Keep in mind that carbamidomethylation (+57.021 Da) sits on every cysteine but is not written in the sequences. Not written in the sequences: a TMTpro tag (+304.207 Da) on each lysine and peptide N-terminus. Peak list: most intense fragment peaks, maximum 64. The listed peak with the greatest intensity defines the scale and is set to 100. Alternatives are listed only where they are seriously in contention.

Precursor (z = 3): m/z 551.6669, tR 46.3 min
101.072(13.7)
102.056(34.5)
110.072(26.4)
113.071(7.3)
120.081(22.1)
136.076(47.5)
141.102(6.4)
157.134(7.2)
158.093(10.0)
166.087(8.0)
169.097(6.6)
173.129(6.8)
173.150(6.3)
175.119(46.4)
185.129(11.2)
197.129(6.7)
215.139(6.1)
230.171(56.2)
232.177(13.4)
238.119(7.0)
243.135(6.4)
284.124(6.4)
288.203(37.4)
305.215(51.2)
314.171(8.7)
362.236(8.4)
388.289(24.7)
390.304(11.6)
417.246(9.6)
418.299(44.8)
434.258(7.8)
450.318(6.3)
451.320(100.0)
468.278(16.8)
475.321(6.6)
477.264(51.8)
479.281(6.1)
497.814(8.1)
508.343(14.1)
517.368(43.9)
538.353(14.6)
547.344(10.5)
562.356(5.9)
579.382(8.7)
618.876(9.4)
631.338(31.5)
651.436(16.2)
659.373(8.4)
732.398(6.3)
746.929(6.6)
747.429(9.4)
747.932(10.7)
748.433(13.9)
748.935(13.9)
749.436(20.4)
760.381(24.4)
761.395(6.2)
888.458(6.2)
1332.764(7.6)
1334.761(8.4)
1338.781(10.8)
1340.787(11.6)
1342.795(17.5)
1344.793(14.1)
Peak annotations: 175.119 = y1+, 288.203 = y2+, 417.246 = y3+, 659.373 = y5+, 497.814 = b3++, 618.876 = b5++, 158.093 = y1-NH3+, 101.072 = immonium Q, 102.056 = immonium E, 305.215 = tag ion
Leading candidate: KQELEELR, probability 90%
Modified residues: only the fixed ones | Precursor error: +2.1 ppm | Bond coverage: 4 of 7 | Stretches of unproven order: K1-E3, L4-E5

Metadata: Derived from Arabidopsis thaliana. The sample: material: seedlings; medium: MS solid medium. Digestion protease: trypsin. Instrument and fragmentation method: Q Exactive HF, HCD.